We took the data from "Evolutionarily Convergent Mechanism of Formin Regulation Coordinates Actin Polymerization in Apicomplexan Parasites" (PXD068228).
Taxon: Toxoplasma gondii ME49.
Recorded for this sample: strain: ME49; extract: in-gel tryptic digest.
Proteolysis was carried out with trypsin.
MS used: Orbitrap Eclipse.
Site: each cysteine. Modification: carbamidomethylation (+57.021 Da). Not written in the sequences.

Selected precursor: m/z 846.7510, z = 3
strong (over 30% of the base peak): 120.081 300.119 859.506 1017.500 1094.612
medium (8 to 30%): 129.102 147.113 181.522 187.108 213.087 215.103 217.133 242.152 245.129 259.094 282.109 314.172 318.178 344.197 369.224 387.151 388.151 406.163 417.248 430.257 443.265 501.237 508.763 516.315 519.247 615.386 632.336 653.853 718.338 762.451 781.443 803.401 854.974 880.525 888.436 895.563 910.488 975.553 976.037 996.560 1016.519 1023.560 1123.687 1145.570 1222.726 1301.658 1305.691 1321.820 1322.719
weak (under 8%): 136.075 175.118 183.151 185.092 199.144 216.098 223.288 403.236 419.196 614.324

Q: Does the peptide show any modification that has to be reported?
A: The answer is no.

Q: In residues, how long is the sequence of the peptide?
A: 23 residues.

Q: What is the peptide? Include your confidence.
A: EEFLIQSSPSDPDSFPFVVVGNK (almost certain)

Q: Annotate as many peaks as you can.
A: 147.113: y_1, 318.178: y_3, 417.248: y_4, 516.315: y_5, 615.386: y_6, 762.451: y_7, 859.506: y_8, 430.257: y_8++, 1305.691: y_12, 259.094: b_2, 406.163: b_3, 519.247: b_4, 632.336: b_5, 129.102: y_1-H2O, 388.151: b_3-H2O, 501.237: b_4-H2O, 614.324: b_5-H2O, 282.109: int(PSD-H2O), 300.119: int(PSD), 344.197: int(PFV), 387.151: int(SPSD), 443.265: int(PFVV), 120.081: Imm-F

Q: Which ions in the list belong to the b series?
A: b2, b3, b4 and b5.

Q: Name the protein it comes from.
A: GTPase RAB7 (RAB7, A0A125YNJ9), residues 326 to 348.

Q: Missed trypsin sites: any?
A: It has none.

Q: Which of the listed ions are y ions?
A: y1, y3, y4, y5, y6, y7, y8 and y12.